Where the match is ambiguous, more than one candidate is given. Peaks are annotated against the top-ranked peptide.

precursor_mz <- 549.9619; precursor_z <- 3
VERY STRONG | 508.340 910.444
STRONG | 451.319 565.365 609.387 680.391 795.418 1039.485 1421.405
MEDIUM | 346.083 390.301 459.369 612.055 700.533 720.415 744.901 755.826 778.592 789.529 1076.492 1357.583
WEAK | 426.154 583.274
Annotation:
mz,ion
451.319,y1+
508.340,y2+
609.387,y3+
565.365,b2+
680.391,b3+
795.418,b4+
910.444,b5+
1039.485,b6+
720.415,y4-H2O+
390.301,a1+
Candidates, best first: {"(+304.21)-LFDDDETGK(+304.21)": "confident"}
Modifications: a TMTpro tag on the N-terminus and a TMTpro tag on K9 | Precursor error: -0.6 ppm | Share of listed intensity explained: 73%

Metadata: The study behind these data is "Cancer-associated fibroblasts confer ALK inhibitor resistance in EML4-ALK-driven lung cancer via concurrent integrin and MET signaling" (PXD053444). The biological source of the sample is Homo sapiens. Sample conditions: run type: fraction series; extract: whole proteome (no phospho-enrichment); tmt channels: vehicle (DMSO) or ALK inhibitor (AL1), monoculture or coculture with fibroblasts, 4 replicates each; fraction: 12. Digested with trypsin. Instrument | Q Exactive.